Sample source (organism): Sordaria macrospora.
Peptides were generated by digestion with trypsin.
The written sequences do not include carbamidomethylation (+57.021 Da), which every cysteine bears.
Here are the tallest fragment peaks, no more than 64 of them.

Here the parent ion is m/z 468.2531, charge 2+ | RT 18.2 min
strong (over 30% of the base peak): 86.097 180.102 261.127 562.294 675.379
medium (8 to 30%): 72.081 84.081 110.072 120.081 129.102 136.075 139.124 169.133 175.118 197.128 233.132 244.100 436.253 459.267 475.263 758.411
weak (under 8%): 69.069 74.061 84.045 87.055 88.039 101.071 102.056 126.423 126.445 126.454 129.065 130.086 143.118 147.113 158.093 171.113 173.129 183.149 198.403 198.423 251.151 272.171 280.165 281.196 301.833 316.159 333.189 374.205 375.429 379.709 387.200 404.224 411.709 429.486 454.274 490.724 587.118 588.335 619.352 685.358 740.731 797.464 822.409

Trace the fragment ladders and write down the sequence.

With m/z 468.2531 and charge 2+, the precursor has a neutral mass of 934.492 Da.

y series (read from the C-terminus; start 19.018, water plus a proton):
y1 175.118: +156.100 = R
y3 333.189: +158.071 = maybe A + S, or G + T; order not shown
y4 404.224: +71.035 = A
y5 475.263: +71.039 = A
y6 562.294: +87.031 = S
y7 675.379: +113.085 = L/I
y8 822.409: +147.030 = M(+15.99)
Gap from the last y ion to MH+: 113.09 = L/I

b fragments, read from the N-terminus, starting with one proton (1.007):
b2 261.127: +260.120 = maybe L/I + M(+15.99), or P + Y; order not shown
b3 374.205: +113.078 = L/I

Result: LM[Oxidation]LSAA{158.071}R, incomplete where a mass is shown. Read L as L or I.

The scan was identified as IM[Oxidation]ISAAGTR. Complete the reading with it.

GT weighs 158.069, for the gap of 158.071.
The peptide's calculated mass is 934.491 Da.

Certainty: very high
Peak annotations:
m/z 74.061: immonium T
m/z 86.097: immonium L/I
m/z 101.071: internal-AG-CO
m/z 129.065: internal-AG
m/z 158.093: y1-NH3
m/z 175.118: y1
m/z 197.128: b2-CH4SO
m/z 233.132: a2
m/z 261.127: b2
m/z 316.159: y3-NH3
m/z 333.189: y3
m/z 374.205: b3
m/z 379.709: y8-CH4SO++
m/z 387.200: y4-NH3
m/z 404.224: y4
m/z 411.709: y8++
m/z 436.253: parent-CH4SO++
m/z 475.263: y5
m/z 562.294: y6
m/z 675.379: y7
m/z 758.411: y8-CH4SO
m/z 822.409: y8